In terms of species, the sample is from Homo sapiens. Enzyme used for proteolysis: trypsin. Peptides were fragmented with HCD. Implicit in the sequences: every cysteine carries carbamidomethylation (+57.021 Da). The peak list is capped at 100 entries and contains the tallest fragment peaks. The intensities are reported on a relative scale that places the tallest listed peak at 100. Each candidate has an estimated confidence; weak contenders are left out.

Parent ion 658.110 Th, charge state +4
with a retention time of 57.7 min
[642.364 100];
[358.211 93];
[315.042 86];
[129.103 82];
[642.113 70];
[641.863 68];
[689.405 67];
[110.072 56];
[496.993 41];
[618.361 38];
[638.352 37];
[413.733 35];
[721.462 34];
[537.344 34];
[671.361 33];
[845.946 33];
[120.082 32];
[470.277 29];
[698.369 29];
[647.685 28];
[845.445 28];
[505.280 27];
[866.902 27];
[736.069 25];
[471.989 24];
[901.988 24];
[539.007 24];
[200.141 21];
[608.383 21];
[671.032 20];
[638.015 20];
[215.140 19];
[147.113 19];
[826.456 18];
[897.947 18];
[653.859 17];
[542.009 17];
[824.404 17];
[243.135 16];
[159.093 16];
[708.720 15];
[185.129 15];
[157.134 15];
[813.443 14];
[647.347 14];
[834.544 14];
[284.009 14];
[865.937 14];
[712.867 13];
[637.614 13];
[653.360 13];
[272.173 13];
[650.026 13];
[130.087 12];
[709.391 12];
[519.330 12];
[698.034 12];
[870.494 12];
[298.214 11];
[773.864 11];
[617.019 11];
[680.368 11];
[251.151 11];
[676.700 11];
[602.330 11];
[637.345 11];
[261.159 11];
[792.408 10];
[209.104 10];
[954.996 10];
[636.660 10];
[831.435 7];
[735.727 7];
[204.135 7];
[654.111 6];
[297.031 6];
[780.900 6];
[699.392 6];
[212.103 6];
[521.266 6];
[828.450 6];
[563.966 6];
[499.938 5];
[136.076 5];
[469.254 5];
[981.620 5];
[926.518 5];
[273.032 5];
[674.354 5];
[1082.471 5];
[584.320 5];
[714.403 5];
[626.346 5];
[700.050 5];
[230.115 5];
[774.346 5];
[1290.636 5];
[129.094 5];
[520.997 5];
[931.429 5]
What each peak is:
147.113: y1
204.135: y2
261.159: y3
358.211: y4
505.280: y5
618.361: y6
689.405: y7
826.456: y8
413.733: y8(2+)
470.277: y9(2+)
845.946: b15(2+)
647.685: b17(3+)
671.361: b18(3+)
828.450: b23(3+)
129.103: y1-H2O
130.087: y1-NH3
537.344: b5-NH3
608.383: b6-NH3
721.462: b7-NH3
834.544: b8-NH3
981.620: b9-NH3
653.859: prec-NH3(4+)
212.103: internal-PGG
298.214: internal-LAI
469.254: internal-HALF
110.072: H immonium
120.082: F immonium
654.111: prec-NH3(4+) M+1
Best match: QLAKLAIIFSHMHAELHALFPGGK, fairly high
Modified residues: none
Calculated monoisotopic mass: 2628.4363 Da
Explained intensity: 39%
Source protein: E3 ubiquitin-protein ligase CBL-C (CBLC, Q9ULV8)
Protein positions: 120-143
Neutral mass: 2628.411 Da